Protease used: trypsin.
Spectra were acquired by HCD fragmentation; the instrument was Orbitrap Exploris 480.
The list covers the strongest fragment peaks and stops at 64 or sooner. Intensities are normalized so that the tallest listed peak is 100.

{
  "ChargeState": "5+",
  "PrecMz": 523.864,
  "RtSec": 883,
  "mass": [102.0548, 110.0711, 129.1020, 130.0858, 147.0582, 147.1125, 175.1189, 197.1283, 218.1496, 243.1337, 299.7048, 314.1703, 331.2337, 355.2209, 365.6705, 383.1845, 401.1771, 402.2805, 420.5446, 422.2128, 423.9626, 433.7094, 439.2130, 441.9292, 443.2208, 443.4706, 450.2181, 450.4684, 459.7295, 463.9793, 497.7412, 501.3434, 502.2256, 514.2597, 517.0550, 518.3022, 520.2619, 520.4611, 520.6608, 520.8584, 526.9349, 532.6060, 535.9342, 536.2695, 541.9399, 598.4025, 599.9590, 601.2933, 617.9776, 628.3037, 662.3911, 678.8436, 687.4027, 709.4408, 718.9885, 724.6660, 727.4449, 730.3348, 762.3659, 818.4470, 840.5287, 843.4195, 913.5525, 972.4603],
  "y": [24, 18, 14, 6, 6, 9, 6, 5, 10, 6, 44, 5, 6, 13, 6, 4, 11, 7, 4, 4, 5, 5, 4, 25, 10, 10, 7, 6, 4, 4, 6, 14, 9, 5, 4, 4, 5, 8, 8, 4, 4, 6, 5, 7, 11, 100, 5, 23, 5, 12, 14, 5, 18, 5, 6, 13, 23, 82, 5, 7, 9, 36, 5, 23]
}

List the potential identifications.
REDLNHTGAHKLNHC[Propionamide]MGEGLLAK
Posterior probability: 85%

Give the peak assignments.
[(102.0548, "Imm-E"), (110.0711, "Imm-H"), (129.1020, "y1-H2O"), (130.0858, "y1-NH3"), (147.1125, "y1"), (218.1496, "y2"), (331.2337, "y3"), (383.1845, "b6^2+"), (401.1771, "b3"), (420.5446, "b11^3+"), (433.7094, "b7^2+"), (497.7412, "b9^2+"), (501.3434, "y5"), (514.2597, "b4"), (520.2619, "parent-H2O^5+"), (520.4611, "parent-NH3^5+"), (520.6608, "parent-NH3^5+ M+1"), (520.8584, "parent-NH3^5+ M+2"), (541.9399, "b14^3+"), (599.9590, "b15^3+"), (628.3037, "b5"), (678.8436, "y12^2+"), (687.4027, "y7"), (724.6660, "b19^3+"), (762.3659, "b20^3+"), (818.4470, "y8")]

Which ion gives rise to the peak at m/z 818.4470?
You are looking at y8 at m/z 818.4470, which corresponds to the last 8 residues (MGEGLLAK), charge 1+.

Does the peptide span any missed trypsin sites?
2, after R1 and K11.

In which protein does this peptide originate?
Tryptophan synthase beta chain (trpB, B2UM74), residues 86 to 108.

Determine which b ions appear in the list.
b3, b4, b5, b6, b7, b9, b11, b14, b15, b19 and b20.